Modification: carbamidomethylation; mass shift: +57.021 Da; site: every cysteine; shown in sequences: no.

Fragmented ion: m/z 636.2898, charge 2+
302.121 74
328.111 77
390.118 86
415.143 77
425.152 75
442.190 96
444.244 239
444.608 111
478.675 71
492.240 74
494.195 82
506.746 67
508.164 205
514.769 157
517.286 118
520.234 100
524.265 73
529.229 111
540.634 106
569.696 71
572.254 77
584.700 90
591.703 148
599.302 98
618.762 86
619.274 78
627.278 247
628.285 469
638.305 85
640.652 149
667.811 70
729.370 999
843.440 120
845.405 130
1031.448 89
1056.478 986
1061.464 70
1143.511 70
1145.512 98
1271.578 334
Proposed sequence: QSPDDPDGWVR, high, 90%
Molecular formula: C54H78N16O20
Calculated monoisotopic mass: 1270.5578 Da
Explained intensity: 45%
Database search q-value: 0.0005
Source protein: Cytochrome c-type biogenesis protein ccmI (CCNA_02850, A0A0H3CBP2)
Residues: 310-320
Taxon: Caulobacter vibrioides
Observed mass: 1270.565 Da
Identified fragments:
517.29	y4
520.23	y9-NH3++
572.25	y10++
627.28	precursor-H2O++
729.37	y6
1056.48	y9
1143.51	y10
1271.58	precursor

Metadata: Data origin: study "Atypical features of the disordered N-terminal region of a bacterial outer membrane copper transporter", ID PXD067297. The sample was obtained from Caulobacter vibrioides NA1000. Experimental condition: strain: NA1000; medium: PYE. The protease used was trypsin. Which instrument? timsTOF Pro.